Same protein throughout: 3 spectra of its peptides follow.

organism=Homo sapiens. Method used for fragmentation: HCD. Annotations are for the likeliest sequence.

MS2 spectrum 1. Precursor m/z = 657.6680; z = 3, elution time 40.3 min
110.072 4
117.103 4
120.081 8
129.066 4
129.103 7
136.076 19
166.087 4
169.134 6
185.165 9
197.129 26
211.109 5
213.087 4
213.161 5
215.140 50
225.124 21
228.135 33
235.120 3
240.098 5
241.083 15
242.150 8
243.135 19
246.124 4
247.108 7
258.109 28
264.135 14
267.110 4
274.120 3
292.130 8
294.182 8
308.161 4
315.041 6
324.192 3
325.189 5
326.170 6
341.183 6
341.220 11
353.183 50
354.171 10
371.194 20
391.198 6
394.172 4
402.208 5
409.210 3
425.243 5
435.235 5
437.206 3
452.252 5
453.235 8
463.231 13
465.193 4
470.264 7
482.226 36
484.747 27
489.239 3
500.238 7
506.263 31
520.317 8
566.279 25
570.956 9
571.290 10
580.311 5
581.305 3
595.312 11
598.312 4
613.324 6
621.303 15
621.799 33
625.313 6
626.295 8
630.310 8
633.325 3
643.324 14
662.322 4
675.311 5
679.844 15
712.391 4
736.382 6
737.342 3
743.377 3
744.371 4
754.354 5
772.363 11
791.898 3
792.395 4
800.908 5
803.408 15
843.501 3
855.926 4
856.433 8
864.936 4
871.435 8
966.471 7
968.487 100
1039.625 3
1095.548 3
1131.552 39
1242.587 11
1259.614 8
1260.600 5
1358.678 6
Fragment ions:
y1	166.09
y2	294.18
y3	409.21
y4	506.26
y5	643.32
y6	772.36
y7	871.44
y8	968.49
y8(2+)	484.75
y9	1131.55
y9(2+)	566.28
y10	1259.61
y10(2+)	630.31
y11	1358.68
y11(2+)	679.84
y12(2+)	736.38
y13(2+)	800.91
y14(2+)	864.94
b2	243.14
b3	371.19
b4	500.24
b5	613.32
b6	712.39
y3-H2O	391.20
y4-NH3	489.24
y5-H2O	625.31
y5-NH3	626.30
y6-H2O	754.35
y10-NH3	1242.59
y10-H2O(2+)	621.30
y10-NH3(2+)	621.80
y13-H2O(2+)	791.90
y13-NH3(2+)	792.40
y14-H2O(2+)	855.93
b2-H2O	225.12
b3-H2O	353.18
b3-NH3	354.17
b4-H2O	482.23
b5-H2O	595.31
a2	215.14
internal PV-CO	169.13
internal LV-CO	185.17
internal PV	197.13
internal PD	213.09
internal LV	213.16
internal VQ	228.14
internal HP	235.12
internal QE-H2O	240.10
internal LQ	242.15
internal QE	258.11
internal QY-CO	264.14
internal EH	267.11
internal QY	292.13
internal PVE-H2O	308.16
internal PVE	326.17
internal PDK	341.18
internal LVQ	341.22
internal PVEH	463.23
internal QELV	470.26
internal PVEHPD	675.31
Imm-H	110.07
Imm-F	120.08
Imm-Y	136.08
Possible identities: {"ELQELVQYPVEHPDKF": "confident, 99%"}

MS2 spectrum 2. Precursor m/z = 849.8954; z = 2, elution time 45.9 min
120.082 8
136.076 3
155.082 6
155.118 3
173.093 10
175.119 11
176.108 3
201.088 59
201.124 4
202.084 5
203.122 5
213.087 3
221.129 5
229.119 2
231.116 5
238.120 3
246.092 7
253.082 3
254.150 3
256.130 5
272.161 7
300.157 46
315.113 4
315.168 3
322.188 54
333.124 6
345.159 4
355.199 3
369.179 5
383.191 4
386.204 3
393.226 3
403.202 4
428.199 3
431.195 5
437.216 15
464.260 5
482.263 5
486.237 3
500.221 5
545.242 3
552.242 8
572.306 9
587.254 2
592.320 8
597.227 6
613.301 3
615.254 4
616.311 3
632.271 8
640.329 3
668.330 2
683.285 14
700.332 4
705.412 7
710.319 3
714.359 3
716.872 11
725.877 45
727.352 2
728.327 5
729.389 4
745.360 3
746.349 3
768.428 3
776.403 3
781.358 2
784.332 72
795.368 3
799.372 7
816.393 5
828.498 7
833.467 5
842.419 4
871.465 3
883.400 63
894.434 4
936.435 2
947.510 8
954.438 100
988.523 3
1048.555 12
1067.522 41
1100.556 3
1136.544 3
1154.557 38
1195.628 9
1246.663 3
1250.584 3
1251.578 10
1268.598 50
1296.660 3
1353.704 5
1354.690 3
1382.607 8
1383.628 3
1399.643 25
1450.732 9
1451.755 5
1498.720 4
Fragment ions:
y1	175.12
y2	322.19
y3	437.22
y4	552.24
y5	683.29
y6	784.33
y7	883.40
y8	954.44
y9	1067.52
y10	1154.56
y11	1268.60
y12	1399.64
y13	1498.72
b2	201.09
b3	300.16
b4	431.20
b5	545.24
b6	632.27
b7	745.36
b8	816.39
y8-H2O	936.44
y10-H2O	1136.54
y11-H2O	1250.58
y11-NH3	1251.58
y12-NH3	1382.61
b7-H2O	727.35
b7-NH3	728.33
b8-NH3	799.37
a2	173.09
a3	272.16
a4	403.20
internal SL	201.12
internal NS	202.08
internal VM-CO	203.12
internal EV	229.12
internal VM	231.12
internal MN	246.09
internal MNS-H2O	315.11
internal NSL	315.17
internal MNS	333.12
internal VMN	345.16
internal NSLA	386.20
Imm-F	120.08
Possible identities: {"AEVMNSLAVTMDDFR": "confident, 99%"}

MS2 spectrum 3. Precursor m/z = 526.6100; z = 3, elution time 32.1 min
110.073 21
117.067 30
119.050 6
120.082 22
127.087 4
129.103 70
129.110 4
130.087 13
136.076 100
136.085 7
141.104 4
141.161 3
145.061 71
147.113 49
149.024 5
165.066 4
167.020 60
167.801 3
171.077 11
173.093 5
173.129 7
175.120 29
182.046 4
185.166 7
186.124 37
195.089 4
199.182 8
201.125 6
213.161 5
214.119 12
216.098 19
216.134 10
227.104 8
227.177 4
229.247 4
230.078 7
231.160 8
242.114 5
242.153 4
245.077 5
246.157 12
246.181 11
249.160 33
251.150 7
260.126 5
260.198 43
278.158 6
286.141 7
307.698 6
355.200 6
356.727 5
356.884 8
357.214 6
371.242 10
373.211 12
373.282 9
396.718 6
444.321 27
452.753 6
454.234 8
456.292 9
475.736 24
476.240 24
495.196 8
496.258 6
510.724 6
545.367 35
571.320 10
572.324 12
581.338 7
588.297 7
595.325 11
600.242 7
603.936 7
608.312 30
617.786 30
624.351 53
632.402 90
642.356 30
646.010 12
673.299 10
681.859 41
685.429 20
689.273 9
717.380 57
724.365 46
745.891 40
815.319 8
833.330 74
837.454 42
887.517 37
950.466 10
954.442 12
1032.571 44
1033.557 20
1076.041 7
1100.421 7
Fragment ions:
y1	147.11
y2	260.20
y3	373.28
y4	444.32
y5	545.37
y6	632.40
y12(2+)	624.35
y13(2+)	681.86
y14(2+)	717.38
y15(2+)	745.89
b2	145.06
b3	216.10
b9	833.33
y1-H2O	129.10
y1-NH3	130.09
y6-H2O(2+)	307.70
y11-NH3(2+)	572.32
b9-H2O	815.32
a2	117.07
internal STA-H2O	242.11
internal STA	260.13
internal LSTA	373.21
Possible identities: {"SGADSKGDDLSTAILK": "fairly confident, 90%"}

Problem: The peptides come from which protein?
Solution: Transitional endoplasmic reticulum ATPase (VCP, P55072).

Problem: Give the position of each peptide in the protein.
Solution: SGADSKGDDLSTAILK (3-18), AEVMNSLAVTMDDFR (439-453), ELQELVQYPVEHPDKF (488-503).

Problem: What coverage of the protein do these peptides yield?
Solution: Coverage: 47 of 806 residues, 6%.